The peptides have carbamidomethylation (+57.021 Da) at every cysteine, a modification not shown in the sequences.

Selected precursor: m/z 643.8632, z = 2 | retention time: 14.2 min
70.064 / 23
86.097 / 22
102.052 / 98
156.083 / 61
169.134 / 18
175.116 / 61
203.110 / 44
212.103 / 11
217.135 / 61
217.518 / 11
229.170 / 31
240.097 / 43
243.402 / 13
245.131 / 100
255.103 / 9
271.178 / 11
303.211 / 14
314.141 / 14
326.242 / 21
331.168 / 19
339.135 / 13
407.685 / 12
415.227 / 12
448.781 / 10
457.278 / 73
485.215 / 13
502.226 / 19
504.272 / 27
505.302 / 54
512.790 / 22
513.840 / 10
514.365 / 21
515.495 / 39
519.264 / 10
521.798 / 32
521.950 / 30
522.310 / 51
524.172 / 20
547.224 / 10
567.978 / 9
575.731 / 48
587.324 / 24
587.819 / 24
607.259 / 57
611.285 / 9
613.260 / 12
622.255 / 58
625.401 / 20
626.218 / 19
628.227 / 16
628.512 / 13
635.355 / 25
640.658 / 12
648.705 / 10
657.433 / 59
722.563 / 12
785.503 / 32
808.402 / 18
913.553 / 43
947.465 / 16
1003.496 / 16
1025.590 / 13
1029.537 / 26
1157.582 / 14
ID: LMEQQGALLKR
Probability: 99%
Modified residues: none | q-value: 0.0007 | From protein: Outer dense fiber protein 2 (ODF2, A0A3Q2H439) | Taxon: Equus caballus | Order not shown by the fragments: G6-L9
Interpreted peaks: [(245.131, "b2"), (457.278, "y8^2"), (175.116, "y1"), (217.135, "a2"), (657.433, "y6"), (913.553, "y8"), (785.503, "y7"), (521.798, "y9^2"), (635.355, "parent-NH3^2"), (587.324, "y10^2"), (86.097, "imm(L/I)"), (512.790, "y9-H2O^2"), (502.226, "b4"), (314.141, "QQG internal"), (303.211, "y2"), (1025.590, "y9-NH3"), (485.215, "b4-NH3"), (613.260, "b5-NH3")]

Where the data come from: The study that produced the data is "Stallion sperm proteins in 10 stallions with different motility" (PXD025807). Sample origin: Equus caballus. Recorded for this sample: material: spermatozoa; method: reversed-phase UHPLC, positive ESI, Q-TOF, auto MS/MS, label-free. Digestion was done with trypsin. Fragmentation type: CID.